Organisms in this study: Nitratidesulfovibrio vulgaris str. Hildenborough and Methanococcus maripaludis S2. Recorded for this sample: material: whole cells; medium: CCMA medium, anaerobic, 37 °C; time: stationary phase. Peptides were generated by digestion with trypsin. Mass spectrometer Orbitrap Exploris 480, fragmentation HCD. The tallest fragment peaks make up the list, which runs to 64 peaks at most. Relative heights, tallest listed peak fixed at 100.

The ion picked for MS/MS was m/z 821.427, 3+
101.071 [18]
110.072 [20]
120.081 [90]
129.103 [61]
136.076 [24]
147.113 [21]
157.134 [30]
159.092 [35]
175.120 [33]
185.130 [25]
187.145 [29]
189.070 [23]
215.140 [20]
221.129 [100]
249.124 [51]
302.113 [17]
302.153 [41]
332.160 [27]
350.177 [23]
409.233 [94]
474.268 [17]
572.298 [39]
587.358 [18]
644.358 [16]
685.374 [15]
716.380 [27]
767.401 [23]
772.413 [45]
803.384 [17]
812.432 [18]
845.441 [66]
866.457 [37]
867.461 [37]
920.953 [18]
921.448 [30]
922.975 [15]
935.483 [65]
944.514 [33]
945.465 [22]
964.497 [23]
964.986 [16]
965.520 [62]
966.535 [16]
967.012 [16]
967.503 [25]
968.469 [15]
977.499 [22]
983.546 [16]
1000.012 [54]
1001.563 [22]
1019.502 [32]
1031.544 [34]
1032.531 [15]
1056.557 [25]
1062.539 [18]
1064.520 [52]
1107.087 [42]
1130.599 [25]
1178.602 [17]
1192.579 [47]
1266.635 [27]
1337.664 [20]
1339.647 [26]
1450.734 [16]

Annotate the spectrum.
immonium Q (101.071); immonium H (110.072); immonium F (120.081); y1-H2O (129.103); y1 (147.113); immonium W (159.092); y4 (474.268); y5 (587.358); int. PPHNVV (644.358); b7-H2O (767.401); y7 (845.441); b8-H2O (866.457); b8-H2O 13C (867.461); y8 (944.514); y16 2+ (964.986); b9-H2O (965.520); b9 (983.546); y9 (1031.544); y10 (1178.602); b11-H2O (1266.635)

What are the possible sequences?
EPLPPHNVVWDFSVEELQQAK
Confidence in the match: secure, 99%

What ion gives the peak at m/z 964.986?
The ion observed at m/z 964.986 is y16 2+. It represents the last 16 residues (HNVVWDFSVEELQQAK), charge 2+.

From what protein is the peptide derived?
Aldehyde:ferredoxin oxidoreductase, tungsten-containing (aor, Q72CV4, Nitratidesulfovibrio vulgaris), residues 555 to 575.

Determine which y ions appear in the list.
y1, y4, y5, y7, y8, y9, y10 and y16.